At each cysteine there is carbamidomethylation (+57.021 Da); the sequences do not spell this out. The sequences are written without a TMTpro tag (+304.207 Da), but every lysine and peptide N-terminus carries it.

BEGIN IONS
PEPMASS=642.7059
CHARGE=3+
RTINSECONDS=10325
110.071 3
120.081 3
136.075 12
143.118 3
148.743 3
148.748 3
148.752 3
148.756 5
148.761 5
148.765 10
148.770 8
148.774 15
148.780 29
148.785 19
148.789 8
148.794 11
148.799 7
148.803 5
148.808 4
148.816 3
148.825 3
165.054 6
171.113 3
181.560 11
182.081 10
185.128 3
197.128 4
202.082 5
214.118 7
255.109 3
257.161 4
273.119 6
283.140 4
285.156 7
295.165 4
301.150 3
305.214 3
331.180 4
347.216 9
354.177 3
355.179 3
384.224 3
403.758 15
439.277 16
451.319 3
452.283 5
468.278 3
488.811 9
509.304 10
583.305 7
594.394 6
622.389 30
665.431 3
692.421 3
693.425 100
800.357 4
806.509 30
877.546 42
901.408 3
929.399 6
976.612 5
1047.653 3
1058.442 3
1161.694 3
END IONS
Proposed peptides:
1) FGLALAVAGGVVNSALY (99%)
Chemical formula: C84[13C]7H145N19[15N]2O24 | Mass error: +0.6 ppm | Intensity explained: 54% | Bond coverage: 11 of 16 | Measured neutral mass: 1925.096 Da | Specificity: one end was not made by the enzyme
Peak identities:
182.081  y1 +Y
295.165  y2 +L
452.283  b1 +F
509.304  b2 +G
622.389  b3 +L
693.425  b4 +A
806.509  b5 +L
877.546  b6 +A
976.612  b7 +V
1047.653  b8 +A
1161.694  b10 +GG
594.394  a3
665.431  a4
143.118  GL-CO internal
171.113  GL internal
185.128  LA internal
202.082  NS internal
214.118  VN internal
255.109  NSA-H2O internal
273.119  NSA internal
283.140  VNS-H2O internal
285.156  VAGG internal
301.150  VNS internal
120.081  F immonium
136.075  Y immonium
305.214  whole tag

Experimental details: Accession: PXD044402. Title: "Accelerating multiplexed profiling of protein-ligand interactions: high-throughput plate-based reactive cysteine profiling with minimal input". The sample was taken from Homo sapiens. Protease for the digest: trypsin. Spectra were recorded on Orbitrap Eclipse using HCD fragmentation.